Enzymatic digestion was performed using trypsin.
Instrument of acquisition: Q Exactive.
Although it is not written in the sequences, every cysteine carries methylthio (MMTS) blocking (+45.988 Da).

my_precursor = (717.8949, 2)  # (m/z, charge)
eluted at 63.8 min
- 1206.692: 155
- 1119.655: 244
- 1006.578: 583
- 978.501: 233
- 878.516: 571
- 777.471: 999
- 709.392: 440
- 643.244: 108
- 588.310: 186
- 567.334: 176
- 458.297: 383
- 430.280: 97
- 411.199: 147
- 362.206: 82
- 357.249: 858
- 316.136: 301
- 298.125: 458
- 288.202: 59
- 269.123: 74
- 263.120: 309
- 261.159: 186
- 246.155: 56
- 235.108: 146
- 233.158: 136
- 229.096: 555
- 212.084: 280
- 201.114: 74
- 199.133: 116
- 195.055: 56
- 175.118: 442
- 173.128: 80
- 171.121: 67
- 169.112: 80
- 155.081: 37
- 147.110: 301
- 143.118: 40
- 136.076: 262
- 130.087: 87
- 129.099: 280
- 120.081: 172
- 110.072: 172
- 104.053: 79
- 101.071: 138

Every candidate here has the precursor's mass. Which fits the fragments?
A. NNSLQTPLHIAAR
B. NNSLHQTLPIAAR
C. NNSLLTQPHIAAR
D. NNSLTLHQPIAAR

Choice A, NNSLQTPLHIAAR. Count the b and y ions that match: 10 for A, 7 for B, 8 for C and 7 for D.

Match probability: 99%
Matched peaks: 175.118 -> y1, 246.155 -> y2, 430.280 -> y4, 567.334 -> y5, 777.471 -> y7, 878.516 -> y8, 1006.578 -> y9, 1119.655 -> y10, 1206.692 -> y11, 229.096 -> b2, 411.199 -> b4-H2O, 101.071 -> imm. Q, 110.072 -> imm. H